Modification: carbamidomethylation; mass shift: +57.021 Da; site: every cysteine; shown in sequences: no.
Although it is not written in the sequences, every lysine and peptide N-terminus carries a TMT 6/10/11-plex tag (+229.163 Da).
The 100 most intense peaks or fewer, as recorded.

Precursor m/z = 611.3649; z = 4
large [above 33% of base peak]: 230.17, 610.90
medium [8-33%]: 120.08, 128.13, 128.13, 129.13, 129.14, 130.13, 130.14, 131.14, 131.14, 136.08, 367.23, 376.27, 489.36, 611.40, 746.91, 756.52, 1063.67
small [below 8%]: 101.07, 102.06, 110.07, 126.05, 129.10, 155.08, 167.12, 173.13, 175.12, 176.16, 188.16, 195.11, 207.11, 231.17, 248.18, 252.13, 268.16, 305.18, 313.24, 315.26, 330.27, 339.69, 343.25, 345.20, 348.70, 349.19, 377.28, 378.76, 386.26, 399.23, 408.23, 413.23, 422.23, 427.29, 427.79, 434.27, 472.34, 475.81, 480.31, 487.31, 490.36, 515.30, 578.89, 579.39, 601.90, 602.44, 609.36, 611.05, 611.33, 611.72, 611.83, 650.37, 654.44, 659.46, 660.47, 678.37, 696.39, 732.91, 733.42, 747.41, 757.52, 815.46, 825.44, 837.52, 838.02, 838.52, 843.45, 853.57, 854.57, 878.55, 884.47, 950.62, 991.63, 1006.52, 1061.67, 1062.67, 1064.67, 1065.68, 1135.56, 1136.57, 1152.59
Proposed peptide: HLESFYEKPPPGLIK (prob. 99%)
Modified residues: only the fixed ones
Precursor mass error: +0.6 ppm
Matched intensity: 64%
Bonds covered: 14 of 14
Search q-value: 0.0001
Protein's organism: Homo sapiens
Precursor neutral mass: 2441.430 Da
Peak annotations: 102.06 -> imm. E | 110.07 -> imm. H | 120.08 -> imm. F | 128.13 -> tag reporter | 128.13 -> tag reporter | 129.13 -> tag reporter | 129.14 -> tag reporter | 130.13 -> tag reporter | 130.14 -> tag reporter | 131.14 -> tag reporter | 131.14 -> tag reporter | 136.08 -> imm. Y | 155.08 -> int. PG | 167.12 -> int. PP-CO | 195.11 -> int. PP | 230.17 -> intact tag | 231.17 -> intact tag isotope | 252.13 -> int. PPG | 268.16 -> int. PGL | 305.18 -> b3++ | 339.69 -> b4-H2O++ | 348.70 -> b4++ | 349.19 -> int. PPPG | 367.23 -> b1 | 376.27 -> y1 | 377.28 -> y1 isotope | 378.76 -> y5++ | 413.23 -> b5-H2O++ | 422.23 -> b5++ | 427.29 -> y6++ | 427.79 -> y6++ isotope | 475.81 -> y7++ | 480.31 -> b2 | 487.31 -> int. EK | 489.36 -> y2 | 490.36 -> y2 isotope | 602.44 -> y3 | 609.36 -> b3 | 650.37 -> int. YEK | 654.44 -> y8++ | 659.46 -> y4 | 660.47 -> y4 isotope | 678.37 -> b4-H2O | 696.39 -> b4 | 746.91 -> b8++ | 747.41 -> b8++ isotope | 756.52 -> y5 | 757.52 -> y5 isotope | 815.46 -> a5 | 825.44 -> b5-H2O | 843.45 -> b5 | 853.57 -> y6 | 854.57 -> y6 isotope | 950.62 -> y7 | 1006.52 -> b6 | 1135.56 -> b7 | 1136.57 -> b7 isotope

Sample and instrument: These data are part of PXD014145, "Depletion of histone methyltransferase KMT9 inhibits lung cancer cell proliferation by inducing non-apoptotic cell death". The sample was prepared from Homo sapiens. The sample: strain: A549; material: cells; time: 3 days after transfection; medium: DMEM with 10% fetal calf serum; mixed conditions: siControl and siKMT9alpha knock-down, 4 replicates each. Cleavage enzyme: trypsin. Spectra were recorded on Q Exactive using HCD fragmentation.